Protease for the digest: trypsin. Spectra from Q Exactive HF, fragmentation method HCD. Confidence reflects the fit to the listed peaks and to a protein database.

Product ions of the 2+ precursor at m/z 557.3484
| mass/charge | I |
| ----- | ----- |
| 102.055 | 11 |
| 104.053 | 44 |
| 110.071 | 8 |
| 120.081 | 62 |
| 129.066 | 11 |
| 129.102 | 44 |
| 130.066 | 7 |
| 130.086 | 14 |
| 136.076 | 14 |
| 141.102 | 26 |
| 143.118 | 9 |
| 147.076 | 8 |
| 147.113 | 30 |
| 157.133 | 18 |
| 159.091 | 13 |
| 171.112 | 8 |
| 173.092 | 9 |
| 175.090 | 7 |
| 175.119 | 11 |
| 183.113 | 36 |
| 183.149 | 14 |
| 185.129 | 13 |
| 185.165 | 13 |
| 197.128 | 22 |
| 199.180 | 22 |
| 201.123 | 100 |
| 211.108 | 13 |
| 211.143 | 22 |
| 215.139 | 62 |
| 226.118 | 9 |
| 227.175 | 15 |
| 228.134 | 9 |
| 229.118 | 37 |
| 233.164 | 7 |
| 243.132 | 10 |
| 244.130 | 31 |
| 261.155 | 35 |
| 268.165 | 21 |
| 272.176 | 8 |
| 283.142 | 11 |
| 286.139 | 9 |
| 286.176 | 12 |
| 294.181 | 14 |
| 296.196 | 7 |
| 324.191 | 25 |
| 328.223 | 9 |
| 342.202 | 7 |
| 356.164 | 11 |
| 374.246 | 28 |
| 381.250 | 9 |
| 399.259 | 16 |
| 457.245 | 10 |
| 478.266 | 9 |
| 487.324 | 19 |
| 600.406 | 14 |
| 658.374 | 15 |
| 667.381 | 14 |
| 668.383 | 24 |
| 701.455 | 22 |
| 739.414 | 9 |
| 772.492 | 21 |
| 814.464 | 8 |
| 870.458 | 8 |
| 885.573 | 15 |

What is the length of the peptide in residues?
Residue count: 10.

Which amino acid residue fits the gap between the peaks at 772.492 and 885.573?
The residue matching the gap of 113.081 is leucine or isoleucine (L/I), residue mass 113.084.

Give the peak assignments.
102.055 a1, 129.102 y1-H2O, 130.086 y1-NH3, 147.113 y1, 201.123 a2, 211.108 b2-H2O, 229.118 b2, 244.130 y2-NH3, 261.155 y2, 268.165 internal-LAT-H2O, 286.176 internal-LAT, 324.191 b3-H2O, 328.223 internal-TLI, 342.202 b3, 399.259 internal-LATL, 487.324 y4, 600.406 y5, 701.455 y6, 772.492 y7, 885.573 y8

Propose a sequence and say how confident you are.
{"EVLATLILNK": 0.99}

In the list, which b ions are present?
b2 and b3.

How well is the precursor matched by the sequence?
Error in ppm: +1.6 (calculated m/z 557.3475).